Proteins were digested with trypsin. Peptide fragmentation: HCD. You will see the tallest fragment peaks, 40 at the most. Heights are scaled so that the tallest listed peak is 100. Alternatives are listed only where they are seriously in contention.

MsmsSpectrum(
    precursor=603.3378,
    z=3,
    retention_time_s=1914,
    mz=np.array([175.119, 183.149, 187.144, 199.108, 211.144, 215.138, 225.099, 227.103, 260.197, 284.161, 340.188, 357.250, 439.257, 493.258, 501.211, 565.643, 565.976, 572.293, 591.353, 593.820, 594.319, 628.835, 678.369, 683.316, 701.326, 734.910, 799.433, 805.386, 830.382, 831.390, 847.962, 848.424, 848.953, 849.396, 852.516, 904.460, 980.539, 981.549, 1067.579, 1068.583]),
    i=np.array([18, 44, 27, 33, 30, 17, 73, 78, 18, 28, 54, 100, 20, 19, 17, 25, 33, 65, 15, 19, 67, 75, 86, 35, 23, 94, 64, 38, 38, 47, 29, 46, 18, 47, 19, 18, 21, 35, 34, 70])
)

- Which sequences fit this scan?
  IPEIVIGTPEEDALRR (almost certain)

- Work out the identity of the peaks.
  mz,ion
175.119,y1
183.149,a2
211.144,b2
340.188,b3
439.257,internal-PEIV
493.258,y8(2+)
565.643,y15(3+)
565.976,y15(3+)+i
572.293,y10(2+)
628.835,y11(2+)
678.369,y12(2+)
734.910,y13(2+)
799.433,y14(2+)
847.962,y15(2+)
Apparently also in the isolation window: HSEFISFPIK/2 at m/z 602.82, with b2 225.099, y2 260.197, y3 357.250, b4 501.211, y5 591.353, b6 701.326, y9 1067.579